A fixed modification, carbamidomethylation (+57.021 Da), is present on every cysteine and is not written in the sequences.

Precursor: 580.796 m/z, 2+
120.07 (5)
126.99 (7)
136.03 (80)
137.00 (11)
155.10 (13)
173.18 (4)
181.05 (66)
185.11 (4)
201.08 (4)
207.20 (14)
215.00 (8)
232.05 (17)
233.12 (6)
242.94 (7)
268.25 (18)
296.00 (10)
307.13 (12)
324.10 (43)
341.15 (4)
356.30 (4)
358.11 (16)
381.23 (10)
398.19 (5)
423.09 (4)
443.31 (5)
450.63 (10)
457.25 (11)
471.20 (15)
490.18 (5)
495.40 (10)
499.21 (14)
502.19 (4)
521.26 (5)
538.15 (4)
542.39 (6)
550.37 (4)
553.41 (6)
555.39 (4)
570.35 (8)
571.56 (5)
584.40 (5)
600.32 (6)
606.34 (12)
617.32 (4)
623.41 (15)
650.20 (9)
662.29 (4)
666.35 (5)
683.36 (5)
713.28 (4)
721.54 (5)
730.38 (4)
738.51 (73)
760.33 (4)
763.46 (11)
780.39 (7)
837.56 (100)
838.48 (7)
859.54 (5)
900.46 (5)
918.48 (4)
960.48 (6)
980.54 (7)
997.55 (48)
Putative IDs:
  YCVDQNLLK[+8.0142], probability 99%
Chemical formula: C44[13C]6H81N11[15N]2O16S; Matched intensity: 49%; Bond coverage: 8 of 8; Taxon: Homo sapiens; Observed mass: 1159.577 Da
Ions assigned:
y1+	155.10
y2+	268.25
a2+	296.00
b2-NH3+	307.13
b2+	324.10
y3+	381.23
b3+	423.09
y4+	495.40
y8++	499.21
b4+	538.15
y5-NH3+	606.34
y5+	623.41
b5+	666.35
y6+	738.51
b6+	780.39
y7+	837.56
y7+ isotope	838.48
y8-NH3+	980.54
y8+	997.55

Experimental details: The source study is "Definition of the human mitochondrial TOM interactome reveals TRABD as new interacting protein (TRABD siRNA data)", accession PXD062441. Species of origin: Homo sapiens. Sample conditions: strain: HEK293 Flp-In T-REx; material: whole cell lysate; medium: SILAC DMEM high glucose with 10% dialyzed FBS; time: 72 h after siRNA transfection; silac mix: TRABD siRNA versus non-targeting siRNA. The digesting enzyme was trypsin. Mass spectrometer: Orbitrap Ascend. Fragmentation method: HCD. MS2 resolution: low (0.5 m/z tolerance).